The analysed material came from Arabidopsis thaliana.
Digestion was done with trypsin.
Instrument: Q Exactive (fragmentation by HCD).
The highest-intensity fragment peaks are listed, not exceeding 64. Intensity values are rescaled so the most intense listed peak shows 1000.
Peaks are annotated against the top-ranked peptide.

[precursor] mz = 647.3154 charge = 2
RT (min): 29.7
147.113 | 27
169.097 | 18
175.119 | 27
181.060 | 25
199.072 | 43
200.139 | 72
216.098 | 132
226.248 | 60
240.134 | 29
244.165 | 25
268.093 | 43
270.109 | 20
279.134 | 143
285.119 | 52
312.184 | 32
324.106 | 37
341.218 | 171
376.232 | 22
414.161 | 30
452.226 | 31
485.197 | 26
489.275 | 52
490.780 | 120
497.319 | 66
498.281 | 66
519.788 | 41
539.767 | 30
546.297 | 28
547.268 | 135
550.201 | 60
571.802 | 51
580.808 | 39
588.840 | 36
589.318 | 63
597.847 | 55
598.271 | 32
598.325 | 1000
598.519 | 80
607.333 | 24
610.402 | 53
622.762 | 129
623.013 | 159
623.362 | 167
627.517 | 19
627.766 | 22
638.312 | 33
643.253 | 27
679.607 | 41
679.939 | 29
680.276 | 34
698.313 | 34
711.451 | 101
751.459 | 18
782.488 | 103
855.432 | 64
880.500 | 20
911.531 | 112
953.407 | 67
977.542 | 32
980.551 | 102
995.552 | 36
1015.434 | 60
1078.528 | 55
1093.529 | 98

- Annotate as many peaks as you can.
  147.113 y1, 199.072 b2-NH3, 216.098 b2, 244.165 y2, 285.119 b3-H3PO4, 341.218 y3, 414.161 b4-H3PO4, 485.197 b5-H3PO4, 490.780 y9-H3PO4 2+, 497.319 y4, 539.767 y9 2+, 598.325 prec-H3PO4 2+, 610.402 y5, 638.312 prec-H2O 2+, 711.451 y6, 782.488 y7, 855.432 b8-H3PO4, 911.531 y8, 953.407 b8, 980.551 y9-H3PO4, 1078.528 y9

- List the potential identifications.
  SQS(ph)EATLRPPK, 99%